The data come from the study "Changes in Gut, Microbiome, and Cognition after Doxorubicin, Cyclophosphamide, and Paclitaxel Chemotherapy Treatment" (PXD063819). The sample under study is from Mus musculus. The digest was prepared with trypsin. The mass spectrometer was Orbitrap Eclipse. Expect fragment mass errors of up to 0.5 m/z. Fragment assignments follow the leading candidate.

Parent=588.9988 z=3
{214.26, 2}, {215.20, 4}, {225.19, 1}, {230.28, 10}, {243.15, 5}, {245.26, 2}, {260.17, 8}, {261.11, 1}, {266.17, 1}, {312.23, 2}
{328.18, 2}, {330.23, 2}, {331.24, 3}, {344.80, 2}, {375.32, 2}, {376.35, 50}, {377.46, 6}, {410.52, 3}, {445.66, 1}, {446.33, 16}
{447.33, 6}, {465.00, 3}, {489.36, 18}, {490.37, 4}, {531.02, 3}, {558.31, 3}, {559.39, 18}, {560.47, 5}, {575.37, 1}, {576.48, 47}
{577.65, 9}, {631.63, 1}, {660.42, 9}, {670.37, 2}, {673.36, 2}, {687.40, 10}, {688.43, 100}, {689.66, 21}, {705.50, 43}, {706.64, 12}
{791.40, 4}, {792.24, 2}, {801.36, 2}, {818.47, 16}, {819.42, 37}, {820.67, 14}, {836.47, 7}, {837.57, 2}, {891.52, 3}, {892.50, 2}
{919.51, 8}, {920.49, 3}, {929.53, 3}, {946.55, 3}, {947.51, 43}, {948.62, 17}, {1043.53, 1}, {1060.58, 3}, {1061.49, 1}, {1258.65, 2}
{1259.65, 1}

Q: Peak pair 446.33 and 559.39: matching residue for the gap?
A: Measured gap 113.06 versus residue mass 113.08: a match to leucine or isoleucine (L/I).

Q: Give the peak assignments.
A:
b4: 688.43
y1: 376.35
y3: 576.48
y4: 705.50
b6: 947.51
b5: 819.42
y2: 489.36
b3: 559.39
b6 isotope: 948.62
y5: 818.47
b2: 446.33
y4 isotope: 706.64
y4-H2O: 687.40
y3 isotope: 577.65
y9++ or a4: 660.42
b2 isotope: 447.33
y1 isotope: 377.46
b3 isotope: 560.47
y2 isotope: 490.37
b1: 331.24
y6: 946.55
b7: 1060.58
b4-H2O: 670.37
b7 isotope: 1061.49

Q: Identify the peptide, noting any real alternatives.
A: (tmt)-TDLEMQIESLK(tmt)
Estimated confidence: secure, 99%

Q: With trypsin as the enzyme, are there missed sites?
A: No site was missed.